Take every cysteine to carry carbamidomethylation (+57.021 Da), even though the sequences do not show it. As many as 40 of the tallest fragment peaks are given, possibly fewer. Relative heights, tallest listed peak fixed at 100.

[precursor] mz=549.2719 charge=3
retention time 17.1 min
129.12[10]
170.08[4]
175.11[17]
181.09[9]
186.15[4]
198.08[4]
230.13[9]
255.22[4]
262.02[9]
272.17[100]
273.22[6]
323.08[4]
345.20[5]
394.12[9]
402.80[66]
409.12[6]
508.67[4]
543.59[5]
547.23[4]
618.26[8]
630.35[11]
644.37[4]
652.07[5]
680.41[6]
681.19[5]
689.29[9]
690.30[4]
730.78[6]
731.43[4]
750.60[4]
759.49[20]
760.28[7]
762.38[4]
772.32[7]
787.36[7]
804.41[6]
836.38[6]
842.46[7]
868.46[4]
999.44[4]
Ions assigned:
175.11  y1
804.41  y6
402.80  y6^2+
508.67  y8^2+
652.07  y11^2+
680.41  y12^2+
730.78  y13^2+
759.49  y14^2+
186.15  b2
630.35  b7
842.46  b9
272.17  y2-18
689.29  y5-18
787.36  y6-17
999.44  y8-17
First choice: KGTGASQPDPNRFDR (very high)
Molecular formula: C68H108N24O24
Calculated mass: 1644.7968 Da
Error: -1.8 ppm
Matched intensity: 65%
Cleavages seen: 7 of 14
Source protein: Transient receptor potential cation channel subfamily V member 2 (TRPV2, Q9Y5S1)
Residues: 62-76
Taxon: Homo sapiens
Neutral mass: 1644.794 Da
Residues whose order the peaks leave open: A5-Q7, P8-D9, P10-D14

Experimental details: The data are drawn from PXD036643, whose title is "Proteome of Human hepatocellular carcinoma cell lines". Derived from Homo sapiens. Proteomic profiling of nine commonly used hepatocellular carcinoma cell lines, with each cell line's digest fractionated by high-pH reversed-phase chromatography into six fractions and analysed by data-dependent LC-MS/MS. The aim is a proteome overview of the cell lines and a spectral library for DIA quantification. The runs here are the six fractions of one replicate of the HCCLM3 cell line. Proteins were proteolysed with trypsin. Tandem mass spectra were obtained on Q Exactive HF by means of HCD fragmentation. Fragment tolerance: 0.5 m/z.